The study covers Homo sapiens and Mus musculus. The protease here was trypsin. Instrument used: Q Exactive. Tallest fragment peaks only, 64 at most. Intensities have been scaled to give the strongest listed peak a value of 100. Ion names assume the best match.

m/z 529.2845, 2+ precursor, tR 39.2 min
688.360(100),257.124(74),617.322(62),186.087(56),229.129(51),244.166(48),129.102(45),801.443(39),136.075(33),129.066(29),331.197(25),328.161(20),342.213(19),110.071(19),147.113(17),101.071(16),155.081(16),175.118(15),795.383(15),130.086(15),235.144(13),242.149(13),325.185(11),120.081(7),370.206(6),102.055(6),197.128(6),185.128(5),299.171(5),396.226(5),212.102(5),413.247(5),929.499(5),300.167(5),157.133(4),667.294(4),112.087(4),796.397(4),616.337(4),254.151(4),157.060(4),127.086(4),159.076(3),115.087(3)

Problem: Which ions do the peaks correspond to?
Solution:
* 147.113 = y1 +K
* 244.166 = y2 +P
* 331.197 = y3 +S
* 617.322 = y7
* 688.360 = y8 +A
* 801.443 = y9 +I
* 929.499 = y11 +GA
* 129.066 = b2 +GA
* 186.087 = b3 +G
* 257.124 = b4 +A
* 370.206 = b5 +I
* 129.102 = y1-H2O
* 130.086 = y1-NH3
* 796.397 = b11-H2O
* 101.071 = a2
* 229.129 = a4
* 342.213 = a5
* 157.133 = internal AI-CO
* 159.076 = internal AS
* 185.128 = internal AI
* 242.149 = internal GAI

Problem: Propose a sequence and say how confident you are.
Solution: GAGAIAGASASPK, 0.99

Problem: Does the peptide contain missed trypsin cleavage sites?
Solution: No site was missed.

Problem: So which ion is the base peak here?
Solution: Ion: y8. m/z: 688.360. Corresponds to the last 8 residues (AGASASPK), charge 1+.